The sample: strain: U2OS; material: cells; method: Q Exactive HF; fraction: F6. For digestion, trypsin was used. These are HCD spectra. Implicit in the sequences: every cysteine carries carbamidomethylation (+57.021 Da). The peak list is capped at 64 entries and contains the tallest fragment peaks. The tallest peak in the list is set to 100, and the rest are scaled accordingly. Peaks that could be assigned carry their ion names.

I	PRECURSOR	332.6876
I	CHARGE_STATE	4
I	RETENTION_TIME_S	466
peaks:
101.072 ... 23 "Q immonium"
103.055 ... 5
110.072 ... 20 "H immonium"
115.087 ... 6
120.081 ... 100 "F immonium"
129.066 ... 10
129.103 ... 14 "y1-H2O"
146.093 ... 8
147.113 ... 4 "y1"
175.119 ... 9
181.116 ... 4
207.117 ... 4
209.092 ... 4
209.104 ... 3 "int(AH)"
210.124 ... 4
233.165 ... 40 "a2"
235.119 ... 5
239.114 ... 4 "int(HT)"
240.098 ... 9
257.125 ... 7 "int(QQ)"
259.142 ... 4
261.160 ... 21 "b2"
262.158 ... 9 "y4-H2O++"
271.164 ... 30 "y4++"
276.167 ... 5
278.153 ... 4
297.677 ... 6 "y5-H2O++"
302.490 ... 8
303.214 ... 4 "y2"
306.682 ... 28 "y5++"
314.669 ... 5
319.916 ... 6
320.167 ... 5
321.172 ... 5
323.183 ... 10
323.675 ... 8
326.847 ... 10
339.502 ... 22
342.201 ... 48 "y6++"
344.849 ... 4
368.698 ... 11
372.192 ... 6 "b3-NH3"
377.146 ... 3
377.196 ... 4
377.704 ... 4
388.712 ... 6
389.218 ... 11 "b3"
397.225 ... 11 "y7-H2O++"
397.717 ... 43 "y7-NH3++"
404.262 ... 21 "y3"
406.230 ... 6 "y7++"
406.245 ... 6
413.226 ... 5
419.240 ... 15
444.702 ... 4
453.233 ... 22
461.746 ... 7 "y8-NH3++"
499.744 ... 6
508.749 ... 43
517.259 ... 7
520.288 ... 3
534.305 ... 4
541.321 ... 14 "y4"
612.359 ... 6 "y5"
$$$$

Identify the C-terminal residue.
Lysine, i.e. K.

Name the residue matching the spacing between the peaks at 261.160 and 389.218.
The gap comes to 128.058. The residue that fits is glutamine (Q), residue mass 128.059.

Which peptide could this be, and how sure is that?
#1 FLQQQAAHTRK [near certain, 99%]